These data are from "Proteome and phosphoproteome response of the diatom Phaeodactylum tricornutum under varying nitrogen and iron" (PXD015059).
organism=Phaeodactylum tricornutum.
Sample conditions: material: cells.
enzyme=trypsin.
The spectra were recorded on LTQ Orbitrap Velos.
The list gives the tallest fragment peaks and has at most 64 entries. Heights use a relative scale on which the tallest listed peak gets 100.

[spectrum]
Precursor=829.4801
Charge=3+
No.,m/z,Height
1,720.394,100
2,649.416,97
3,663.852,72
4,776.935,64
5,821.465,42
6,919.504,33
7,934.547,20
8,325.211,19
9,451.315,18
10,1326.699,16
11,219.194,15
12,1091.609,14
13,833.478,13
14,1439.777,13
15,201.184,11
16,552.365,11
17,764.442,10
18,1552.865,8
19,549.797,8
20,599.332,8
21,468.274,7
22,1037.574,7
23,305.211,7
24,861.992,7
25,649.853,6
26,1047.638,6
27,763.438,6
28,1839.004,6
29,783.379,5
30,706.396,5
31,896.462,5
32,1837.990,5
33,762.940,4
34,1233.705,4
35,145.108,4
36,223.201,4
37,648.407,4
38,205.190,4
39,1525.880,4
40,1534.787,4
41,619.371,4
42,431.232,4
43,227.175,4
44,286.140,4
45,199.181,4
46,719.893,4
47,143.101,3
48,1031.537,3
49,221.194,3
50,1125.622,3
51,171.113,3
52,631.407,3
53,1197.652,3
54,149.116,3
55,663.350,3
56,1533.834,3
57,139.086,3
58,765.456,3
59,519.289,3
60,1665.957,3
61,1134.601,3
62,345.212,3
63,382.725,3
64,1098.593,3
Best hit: [iTRAQ8plex]-YFRPTEVELLLGDPTK[iTRAQ8plex]
Certainty: almost certain
Modified residues: an iTRAQ 8-plex tag on the N-terminus and an iTRAQ 8-plex tag on K16
Chemical formula: C101[13C]14H184N26[15N]2O32
Theoretical neutral mass: 2485.4042 Da
Intensity explained: 80%
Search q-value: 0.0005
Source protein: GDP-mannose 4,6-dehydratase (PTTT1_LOCUS26943, A0A8J9T515)
Location: 276-291
Taxon: Phaeodactylum tricornutum
Precursor neutral mass: 2485.418 Da
Order not fixed by the main ion series: F2-E6
Peak assignments:
  451.315 y1
  552.365 y2
  649.416 y3
  325.211 y3++
  764.442 y4
  382.725 y4++
  821.465 y5
  934.547 y6
  1047.638 y7
  468.274 b1
  1098.593 b6
  549.797 b6++
  1197.652 b7
  599.332 b7++
  1326.699 b8
  663.852 b8++
  1439.777 b9
  720.394 b9++
  1552.865 b10
  776.935 b10++
  1665.957 b11
  833.478 b11++
  861.992 b12++
  1837.990 b13
  919.504 b13++
  631.407 y3-H2O
  171.113 int LG
  199.181 int LL-CO
  227.175 int LL
  286.140 int LGD
  305.211 tag ion
  1839.004 b13 isotope